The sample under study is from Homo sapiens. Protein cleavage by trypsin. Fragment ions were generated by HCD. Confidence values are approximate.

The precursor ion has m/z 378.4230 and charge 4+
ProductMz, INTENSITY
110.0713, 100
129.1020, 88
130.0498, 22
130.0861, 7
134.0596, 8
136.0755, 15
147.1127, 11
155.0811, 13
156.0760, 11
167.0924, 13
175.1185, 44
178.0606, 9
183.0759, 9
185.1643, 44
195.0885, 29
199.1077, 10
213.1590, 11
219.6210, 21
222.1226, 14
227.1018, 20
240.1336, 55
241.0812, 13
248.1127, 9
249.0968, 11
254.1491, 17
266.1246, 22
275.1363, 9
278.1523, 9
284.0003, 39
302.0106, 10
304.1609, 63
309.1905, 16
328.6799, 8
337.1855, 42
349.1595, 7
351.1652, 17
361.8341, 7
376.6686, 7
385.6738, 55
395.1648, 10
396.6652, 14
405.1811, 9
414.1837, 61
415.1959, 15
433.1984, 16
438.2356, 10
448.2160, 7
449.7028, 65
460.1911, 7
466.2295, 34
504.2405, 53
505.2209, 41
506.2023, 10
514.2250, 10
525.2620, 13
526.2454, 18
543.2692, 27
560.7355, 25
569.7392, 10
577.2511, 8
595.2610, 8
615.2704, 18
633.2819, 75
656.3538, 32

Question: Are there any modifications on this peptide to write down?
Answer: Nope.

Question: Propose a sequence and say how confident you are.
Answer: EKPEEAGHEAEER (prob. 0.99)

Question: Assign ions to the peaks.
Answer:
175.1185	y1 +R
304.1609	y2 +E
433.1984	y3 +E
504.2405	y4 +A
633.2819	y5 +E
385.6738	y6^2 +H
414.1837	y7^2 +G
449.7028	y8^2 +A
514.2250	y9^2 +E
415.1959	y3-H2O
615.2704	y5-H2O
376.6686	y6-H2O^2
405.1811	y7-H2O^2
505.2209	y9-H2O^2
569.7392	y10-H2O^2
240.1336	b2-H2O
337.1855	b3-H2O
466.2295	b4-H2O
167.0924	int(GH-CO)
195.0885	int(GH)
199.1077	int(PE-CO)
227.1018	int(PE)
266.1246	int(AGH)
395.1648	int(EAGH)
110.0713	imm(H)